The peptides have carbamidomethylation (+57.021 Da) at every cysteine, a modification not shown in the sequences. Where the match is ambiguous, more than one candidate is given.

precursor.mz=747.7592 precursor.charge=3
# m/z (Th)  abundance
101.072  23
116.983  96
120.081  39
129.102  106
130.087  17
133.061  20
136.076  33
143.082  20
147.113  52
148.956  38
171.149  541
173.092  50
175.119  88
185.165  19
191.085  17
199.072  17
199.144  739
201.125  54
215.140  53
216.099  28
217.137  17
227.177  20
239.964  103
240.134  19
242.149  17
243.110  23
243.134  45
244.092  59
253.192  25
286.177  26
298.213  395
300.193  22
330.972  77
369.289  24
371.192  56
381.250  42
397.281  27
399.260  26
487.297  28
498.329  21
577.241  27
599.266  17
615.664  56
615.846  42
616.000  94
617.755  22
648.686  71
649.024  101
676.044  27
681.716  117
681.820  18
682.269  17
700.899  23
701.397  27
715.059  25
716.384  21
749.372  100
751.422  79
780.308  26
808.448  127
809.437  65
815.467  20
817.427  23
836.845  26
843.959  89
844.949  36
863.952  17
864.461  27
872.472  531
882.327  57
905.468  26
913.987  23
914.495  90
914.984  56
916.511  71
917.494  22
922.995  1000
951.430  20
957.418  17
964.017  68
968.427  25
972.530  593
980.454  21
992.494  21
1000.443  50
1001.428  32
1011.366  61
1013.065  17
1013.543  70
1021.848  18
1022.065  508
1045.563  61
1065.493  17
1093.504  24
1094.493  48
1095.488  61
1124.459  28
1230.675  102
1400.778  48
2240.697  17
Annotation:
175.119	y1 +R
487.297	y4 +LAQ
815.467	y7 +AKE
916.511	y8 +T
1045.563	y9 +E
1230.675	y11 +GK
615.846	y11(2+)
1400.778	y13 +GI
700.899	y13(2+)
751.422	y14(2+) +T
808.448	y15(2+) +N
843.959	y16(2+) +A
872.472	y17(2+) +G
922.995	y18(2+) +T
972.530	y19(2+) +V
648.686	y19(3+)
1022.065	y20(2+) +V
681.716	y20(3+)
199.144	b2 +VV
298.213	b3 +V
397.281	b4 +V
498.329	b5 +T
863.952	y17-17(2+)
913.987	y18-18(2+)
964.017	y19-17(2+)
1013.065	y20-18(2+)
1013.543	y20-17(2+)
171.149	a2
369.289	a4
173.092	internal TA
201.125	internal VT
215.140	internal EL-28
216.099	internal NT
243.110	internal GAN
243.134	internal EL
300.193	internal VVT
399.260	internal VVVT
101.072	imm(Q)
649.024	y19(3+) 13C
701.397	y13(2+) 13C
864.461	y17-17(2+) 13C
ID: VVVVTGANTGIGKETAKELAQR
Est. probability: 99%
Runners-up: -
Modifications: none | Elemental formula: C96H169N29O32 | Calculated monoisotopic mass: 2240.2488 Da | Error: +3.1 ppm | Bond coverage: 14 of 21 | Source protein: Retinol dehydrogenase 11 (RDH11, Q8TC12) | Observed mass: 2240.256 Da | Order not fixed by the main ion series: G10-I11, G12-K13, A16-E18, L19-Q21

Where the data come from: This one is from Homo sapiens. Recorded for this sample: strain: HCC1143; material: cells; extract: HLA class I bound peptides (immunoprecipitation); method: Q Exactive. Tandem mass spectra were obtained by HCD.